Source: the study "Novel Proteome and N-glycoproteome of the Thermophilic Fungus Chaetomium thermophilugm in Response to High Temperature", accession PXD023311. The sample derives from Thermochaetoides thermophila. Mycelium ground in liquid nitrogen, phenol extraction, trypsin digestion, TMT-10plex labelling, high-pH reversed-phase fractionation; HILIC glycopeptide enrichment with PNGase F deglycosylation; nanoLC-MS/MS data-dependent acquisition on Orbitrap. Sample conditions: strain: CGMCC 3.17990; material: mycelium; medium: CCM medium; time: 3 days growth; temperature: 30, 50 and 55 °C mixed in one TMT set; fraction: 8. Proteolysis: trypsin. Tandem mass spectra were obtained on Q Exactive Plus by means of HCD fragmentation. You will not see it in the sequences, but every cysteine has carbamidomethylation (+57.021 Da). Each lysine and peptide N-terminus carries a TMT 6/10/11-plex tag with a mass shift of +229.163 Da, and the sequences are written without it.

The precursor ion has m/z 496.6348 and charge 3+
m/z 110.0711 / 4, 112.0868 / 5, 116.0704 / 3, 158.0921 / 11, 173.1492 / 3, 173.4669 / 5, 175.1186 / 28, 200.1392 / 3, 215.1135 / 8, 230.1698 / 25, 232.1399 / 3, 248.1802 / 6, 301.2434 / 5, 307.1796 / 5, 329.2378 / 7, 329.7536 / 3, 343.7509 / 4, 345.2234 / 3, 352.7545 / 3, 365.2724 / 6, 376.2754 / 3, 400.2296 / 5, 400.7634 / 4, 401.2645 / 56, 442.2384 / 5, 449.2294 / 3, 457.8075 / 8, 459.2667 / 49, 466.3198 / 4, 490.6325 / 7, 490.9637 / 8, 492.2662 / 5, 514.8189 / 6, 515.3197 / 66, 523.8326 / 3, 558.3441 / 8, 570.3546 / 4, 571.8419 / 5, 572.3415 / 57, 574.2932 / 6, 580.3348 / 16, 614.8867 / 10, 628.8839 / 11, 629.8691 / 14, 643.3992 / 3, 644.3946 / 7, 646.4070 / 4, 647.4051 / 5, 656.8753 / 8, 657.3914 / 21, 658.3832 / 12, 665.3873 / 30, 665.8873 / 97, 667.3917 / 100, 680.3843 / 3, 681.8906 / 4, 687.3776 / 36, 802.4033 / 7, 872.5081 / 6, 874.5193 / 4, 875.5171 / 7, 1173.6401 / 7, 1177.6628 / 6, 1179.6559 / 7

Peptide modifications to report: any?
No modification to report.

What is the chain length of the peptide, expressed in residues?
It contains 9 residues.

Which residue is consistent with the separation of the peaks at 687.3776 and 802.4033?
The spacing of 115.0257 matches aspartate (D), whose residue mass is 115.0269.

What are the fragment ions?
y1 at 175.1186; y2 at 232.1399; y3 at 345.2234; y4 at 459.2667; y5 at 574.2932; y6 at 687.3776; y7 at 802.4033; y8²⁺ at 580.3348; b1 at 329.2378; b2²⁺ at 343.7509; b3²⁺ at 401.2645; b4²⁺ at 457.8075; b5²⁺ at 515.3197; b6²⁺ at 572.3415; b7²⁺ at 628.8839; b8²⁺ at 657.3914; y1-NH3 at 158.0921; y2-NH3 at 215.1135; y4-NH3 at 442.2384; a1 at 301.2434; parent-H2O³⁺ at 490.6325; parent-NH3³⁺ at 490.9637; imm R-NH3 at 112.0868; whole tag at 230.1698

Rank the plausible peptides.
VKDLDNLGR, high, 99%

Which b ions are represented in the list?
b1, b2, b3, b4, b5, b6, b7 and b8.

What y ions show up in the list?
y1, y2, y3, y4, y5, y6, y7 and y8.

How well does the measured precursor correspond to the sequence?
m/z calculated: 496.6364. Resulting error: -3.2 ppm.

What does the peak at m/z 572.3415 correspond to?
At m/z 572.3415 the ion is b6²⁺, which denotes the first 6 residues (VKDLDN), charge 2+.